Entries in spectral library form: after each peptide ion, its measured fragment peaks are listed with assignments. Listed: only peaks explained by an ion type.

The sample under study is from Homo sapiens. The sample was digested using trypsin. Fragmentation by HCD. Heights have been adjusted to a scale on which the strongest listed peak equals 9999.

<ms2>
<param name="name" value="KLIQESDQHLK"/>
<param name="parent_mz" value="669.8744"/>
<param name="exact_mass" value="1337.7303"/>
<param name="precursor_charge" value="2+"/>
<Mz>101.1081 110.0720 129.1027 130.0866 147.1132 214.1922 224.1767 225.1606 242.1504 242.1876 251.1501 260.1969 266.1263 337.2600 355.2704 397.2569 484.2345 507.3051 508.2911 525.3110 540.2791 549.2843 596.8202 605.8237 660.8710 661.3641 727.3710 814.4260 856.4211 942.4849 966.4698 967.4452 984.4773 1079.5509 1080.5369 1097.5581 1210.6487</Mz>
<rel>763 4312 9999 1486 3109 275 813 283 577 1030 272 1509 274 764 1497 915 252 306 813 1068 3637 1069 1444 351 945 1317 1571 1429 2255 2234 708 1514 2494 1239 599 3926 1419</rel>
<ion>"a1" "immonium H" "y1-H2O" "y1-NH3" "y1" "a2" "b2-H2O" "b2-NH3" "int. IQ" "b2" "int. HL" "y2" "int. QH" "b3-H2O" "b3" "y3" "y8-NH3^2" "y4-H2O" "y4-NH3" "y4" "b9^2" "y9^2" "b10^2" "y10^2" "p-H2O^2" "p-NH3^2" "y6" "b7" "y7" "b8" "y8-H2O" "y8-NH3" "y8" "b9" "y9-NH3" "y9" "y10"</ion>
</ms2>
Confidence in the match: almost certain